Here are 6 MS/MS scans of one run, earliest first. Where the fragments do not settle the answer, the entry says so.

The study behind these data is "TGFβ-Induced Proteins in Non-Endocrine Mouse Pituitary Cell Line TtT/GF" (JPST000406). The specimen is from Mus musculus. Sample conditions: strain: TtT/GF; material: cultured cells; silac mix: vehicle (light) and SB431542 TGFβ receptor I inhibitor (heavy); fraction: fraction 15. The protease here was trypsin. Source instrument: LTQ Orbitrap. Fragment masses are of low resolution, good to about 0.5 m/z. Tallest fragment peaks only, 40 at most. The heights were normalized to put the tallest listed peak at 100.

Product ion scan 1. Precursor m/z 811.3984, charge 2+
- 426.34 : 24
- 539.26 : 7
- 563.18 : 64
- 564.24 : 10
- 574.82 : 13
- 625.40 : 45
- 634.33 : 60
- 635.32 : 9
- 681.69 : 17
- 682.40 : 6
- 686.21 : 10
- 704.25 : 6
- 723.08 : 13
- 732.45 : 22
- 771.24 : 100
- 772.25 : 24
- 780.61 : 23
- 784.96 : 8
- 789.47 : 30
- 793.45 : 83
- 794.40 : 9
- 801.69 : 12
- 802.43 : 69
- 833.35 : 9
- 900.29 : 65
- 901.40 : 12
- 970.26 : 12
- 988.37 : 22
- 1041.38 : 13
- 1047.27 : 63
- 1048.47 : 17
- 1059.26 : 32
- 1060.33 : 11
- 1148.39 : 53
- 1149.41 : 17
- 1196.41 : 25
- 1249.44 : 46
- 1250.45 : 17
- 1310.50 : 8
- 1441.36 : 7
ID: TGTITTFEHAHNMR(+6)
Assignment confidence: very high, 99%
Formula: C62[13C]6H106N22O22S
Mass error: +3.0 ppm
Explained intensity: 78%
Bond coverage: 12 of 13
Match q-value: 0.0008
Neutral mass: 1620.782 Da
Assignments: y4 at 563.18; y5 at 634.33; y6 at 771.24; y7 at 900.29; y8 at 1047.27; y9 at 1148.39; y9^2+ at 574.82; y10 at 1249.44; y10^2+ at 625.40; y11^2+ at 681.69; y12^2+ at 732.45; b9 at 988.37; b10 at 1059.26; b11 at 1196.41; b12 at 1310.50; b13 at 1441.36; b7-H2O at 704.25; b8-H2O at 833.35; b9-H2O at 970.26; b10-H2O at 1041.38; p-H2O^2+ at 802.43; y4 M+1 at 564.24; y5 M+1 at 635.32; y6 M+1 at 772.25; y7 M+1 at 901.40; b10 M+1 at 1060.33; y9 M+1 at 1149.41; y10 M+1 at 1250.45

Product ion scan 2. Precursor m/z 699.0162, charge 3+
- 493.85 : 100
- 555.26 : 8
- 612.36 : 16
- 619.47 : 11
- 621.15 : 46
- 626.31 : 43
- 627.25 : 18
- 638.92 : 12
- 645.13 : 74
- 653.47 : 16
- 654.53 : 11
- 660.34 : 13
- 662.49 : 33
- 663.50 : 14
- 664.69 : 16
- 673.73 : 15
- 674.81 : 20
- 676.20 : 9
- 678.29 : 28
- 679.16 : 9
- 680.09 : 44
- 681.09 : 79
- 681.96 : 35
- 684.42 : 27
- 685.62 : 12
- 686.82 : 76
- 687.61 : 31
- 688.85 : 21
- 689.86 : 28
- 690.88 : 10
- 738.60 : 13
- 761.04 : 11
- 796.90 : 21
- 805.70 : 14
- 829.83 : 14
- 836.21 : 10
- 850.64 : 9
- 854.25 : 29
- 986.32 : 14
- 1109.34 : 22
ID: GSPGADGPAGSPGTPGPQGIAGQR(+6)
Assignment confidence: low, 60%
Neutral mass: 2094.027 Da
Assignments: y10^2+ at 493.85; b11 at 854.25; b14 at 1109.34; b14^2+ at 555.26; b17^2+ at 681.09; b20^2+ at 829.83; y13^2+ or b8-H2O at 621.15

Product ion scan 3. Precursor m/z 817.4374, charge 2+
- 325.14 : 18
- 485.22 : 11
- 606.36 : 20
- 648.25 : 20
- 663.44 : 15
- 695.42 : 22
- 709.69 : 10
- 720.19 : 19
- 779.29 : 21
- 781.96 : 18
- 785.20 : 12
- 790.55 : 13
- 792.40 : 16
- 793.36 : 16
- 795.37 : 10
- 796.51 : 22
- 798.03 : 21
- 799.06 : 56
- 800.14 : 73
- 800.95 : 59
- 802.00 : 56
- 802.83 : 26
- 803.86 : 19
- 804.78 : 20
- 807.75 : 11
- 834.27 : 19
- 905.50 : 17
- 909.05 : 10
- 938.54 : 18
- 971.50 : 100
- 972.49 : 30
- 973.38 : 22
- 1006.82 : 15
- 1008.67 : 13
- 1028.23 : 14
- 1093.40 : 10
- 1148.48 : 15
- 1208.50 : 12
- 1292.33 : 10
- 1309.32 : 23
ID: GVVAVDSTANGGPALGSR(+6)
Assignment confidence: very high, 99%
Formula: C61[13C]6H114N22O25
Mass error: +4.6 ppm
Explained intensity: 37%
Bond coverage: 8 of 17
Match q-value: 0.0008
Neutral mass: 1632.860 Da
Assignments: y3 at 325.14; y6 at 606.36; y7 at 663.44; y8 at 720.19; y9 at 834.27; y10 at 905.50; y12 at 1093.40; y13 at 1208.50; b9 at 800.14; b11 at 971.50; b12 at 1028.23; b11 M+1 at 972.49

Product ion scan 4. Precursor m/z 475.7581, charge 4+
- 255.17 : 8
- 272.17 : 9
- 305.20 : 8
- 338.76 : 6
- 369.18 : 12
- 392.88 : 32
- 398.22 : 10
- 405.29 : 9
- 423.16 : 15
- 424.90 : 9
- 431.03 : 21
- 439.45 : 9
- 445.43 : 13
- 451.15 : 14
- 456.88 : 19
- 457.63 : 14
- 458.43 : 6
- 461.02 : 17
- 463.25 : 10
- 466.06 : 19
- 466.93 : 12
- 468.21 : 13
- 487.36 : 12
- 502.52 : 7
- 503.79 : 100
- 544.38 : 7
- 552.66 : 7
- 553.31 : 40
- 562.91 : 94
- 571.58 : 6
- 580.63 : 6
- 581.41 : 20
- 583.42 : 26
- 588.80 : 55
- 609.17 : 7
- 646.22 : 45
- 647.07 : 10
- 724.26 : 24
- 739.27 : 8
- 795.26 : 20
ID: HATLWDAVGHR(+6)PVWDK(+6)
Assignment confidence: very high, 99%
Formula: C75[13C]12H126N26O22
Mass error: +4.7 ppm
Explained intensity: 51%
Bond coverage: 6 of 15
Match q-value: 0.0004
Neutral mass: 1899.003 Da
Assignments: y8^2+ at 503.79; y10^2+ at 588.80; y10^3+ at 392.88; y11^2+ at 646.22; y12^2+ at 739.27; b4 at 423.16; b5 at 609.17; b5^2+ at 305.20; b6 at 724.26; b7 at 795.26; b7^2+ at 398.22; b15^3+ at 583.42; y9-H2O^2+ at 544.38; y4 or y9^2+ at 553.31

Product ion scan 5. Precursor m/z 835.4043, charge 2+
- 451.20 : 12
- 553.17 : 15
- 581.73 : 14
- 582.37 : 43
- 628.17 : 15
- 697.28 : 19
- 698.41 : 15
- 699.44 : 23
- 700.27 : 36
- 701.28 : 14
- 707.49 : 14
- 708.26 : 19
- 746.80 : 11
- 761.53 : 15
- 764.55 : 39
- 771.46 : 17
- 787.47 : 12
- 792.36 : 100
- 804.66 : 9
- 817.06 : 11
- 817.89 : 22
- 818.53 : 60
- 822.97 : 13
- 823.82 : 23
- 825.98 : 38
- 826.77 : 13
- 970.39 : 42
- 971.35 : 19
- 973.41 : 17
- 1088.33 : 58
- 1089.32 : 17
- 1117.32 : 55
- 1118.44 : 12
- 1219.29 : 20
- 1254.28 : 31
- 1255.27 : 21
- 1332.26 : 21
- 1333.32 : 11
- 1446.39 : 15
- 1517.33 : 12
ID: AALC(cam)HFC(cam)IDMLNAK(+6)
Assignment confidence: very high, 99%
Formula: C65[13C]6H114N20O20S3
Mass error: +3.5 ppm
Explained intensity: 60%
Bond coverage: 10 of 13
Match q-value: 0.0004
Neutral mass: 1668.794 Da
Assignments: y4 at 451.20; y5 at 582.37; y6 at 697.28; y8 at 970.39; y9 at 1117.32; y10 at 1254.28; y10^2+ at 628.17; y12^2+ at 764.55; b5 at 553.17; b6 at 700.27; b8 at 973.41; b9 at 1088.33; b10 at 1219.29; b11 at 1332.26; b12 at 1446.39; b13 at 1517.33; p-H2O^2+ at 825.98; b6 M+1 at 701.28; y8 M+1 at 971.35; b9 M+1 at 1089.32; y9 M+1 at 1118.44; y10 M+1 at 1255.27; b11 M+1 at 1333.32

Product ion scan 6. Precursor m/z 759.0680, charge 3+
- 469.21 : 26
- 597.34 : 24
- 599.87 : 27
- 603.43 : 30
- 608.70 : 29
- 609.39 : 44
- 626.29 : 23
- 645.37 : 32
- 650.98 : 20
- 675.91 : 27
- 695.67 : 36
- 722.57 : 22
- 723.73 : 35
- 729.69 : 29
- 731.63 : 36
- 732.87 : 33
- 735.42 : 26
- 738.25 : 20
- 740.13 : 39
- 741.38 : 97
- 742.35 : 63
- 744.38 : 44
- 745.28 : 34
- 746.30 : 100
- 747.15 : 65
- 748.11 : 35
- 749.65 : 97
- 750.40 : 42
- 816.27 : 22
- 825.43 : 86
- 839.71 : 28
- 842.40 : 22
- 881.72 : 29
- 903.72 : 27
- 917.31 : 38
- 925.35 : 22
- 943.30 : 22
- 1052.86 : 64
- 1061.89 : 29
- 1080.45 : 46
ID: AVAAEALSTATHVQSQLQGMQK(+6)
Assignment confidence: very high, 99%
Formula: C89[13C]6H161N29O33S
Mass error: +3.9 ppm
Explained intensity: 27%
Bond coverage: 10 of 21
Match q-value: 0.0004
Neutral mass: 2274.182 Da
Assignments: y4 at 469.21; y5 at 597.34; y8 at 925.35; y11^2+ at 645.37; y12^2+ at 695.67; y13^2+ at 731.63; y15^2+ at 825.43; y17^2+ at 917.31; y21^3+ at 735.42; b7 at 626.29; b14^2+ at 675.91; b21^2+ at 1061.89; y13-H2O^2+ at 722.57